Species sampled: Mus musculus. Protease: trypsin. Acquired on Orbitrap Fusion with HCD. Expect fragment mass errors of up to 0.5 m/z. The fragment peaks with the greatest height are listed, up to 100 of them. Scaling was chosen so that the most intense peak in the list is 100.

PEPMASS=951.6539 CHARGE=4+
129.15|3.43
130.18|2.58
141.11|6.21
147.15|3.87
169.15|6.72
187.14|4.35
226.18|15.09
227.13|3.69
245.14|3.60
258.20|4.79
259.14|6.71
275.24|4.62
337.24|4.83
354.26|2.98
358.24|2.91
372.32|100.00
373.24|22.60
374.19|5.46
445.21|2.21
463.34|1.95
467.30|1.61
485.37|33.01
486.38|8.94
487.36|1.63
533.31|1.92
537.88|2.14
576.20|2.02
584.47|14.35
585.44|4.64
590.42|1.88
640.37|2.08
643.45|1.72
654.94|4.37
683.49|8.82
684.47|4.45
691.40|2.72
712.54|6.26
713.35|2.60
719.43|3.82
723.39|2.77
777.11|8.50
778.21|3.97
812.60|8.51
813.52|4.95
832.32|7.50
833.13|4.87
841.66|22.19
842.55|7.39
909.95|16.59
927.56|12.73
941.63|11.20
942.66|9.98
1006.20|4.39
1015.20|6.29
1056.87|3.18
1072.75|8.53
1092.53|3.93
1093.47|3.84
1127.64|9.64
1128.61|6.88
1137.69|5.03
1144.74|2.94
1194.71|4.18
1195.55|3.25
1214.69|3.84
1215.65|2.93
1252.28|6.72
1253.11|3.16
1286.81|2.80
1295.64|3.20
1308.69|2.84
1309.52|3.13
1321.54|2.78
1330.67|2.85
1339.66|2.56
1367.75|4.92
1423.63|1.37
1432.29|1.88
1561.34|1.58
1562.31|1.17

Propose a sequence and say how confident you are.
- APPPKEVEEDSEDEEMSEDEDDSSGEEEVVIPQK 99%

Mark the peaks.
372.32 [y3], 485.37 [y4], 373.24 [y3 isotope], 841.66 [b15 2+], 584.47 [y5], 941.63 [y8], 1127.64 [y10], 486.38 [y4 isotope], 683.49 [y6], 1072.75 [b19 2+], 812.60 [y7], 777.11 [b14 2+], 1128.61 [y10 isotope], 169.15 [b2], 1252.28 [b22 2+], 1015.20 [b18 2+], 712.54 [b13 2+], 141.11 [a2], 813.52 [y7 isotope], 1367.75 [b25 2+], 258.20 [y2-NH3], 585.44 [y5 isotope], 275.24 [y2], 684.47 [y6 isotope], 654.94 [b12 2+], 1194.71 [b21 2+], 1092.53 [b10], 147.15 [y1], 1214.69 [y11], 719.43 [b7], 129.15 [y1-H2O], 1295.64 [b23 2+], 354.26 [y3-H2O], 1215.65 [y11 isotope], 1308.69 [b12], 1423.63 [b13]

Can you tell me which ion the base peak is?
m/z 372.32, ion y3, the last 3 residues (PQK), charge 1+.

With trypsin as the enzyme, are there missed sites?
1: after K5.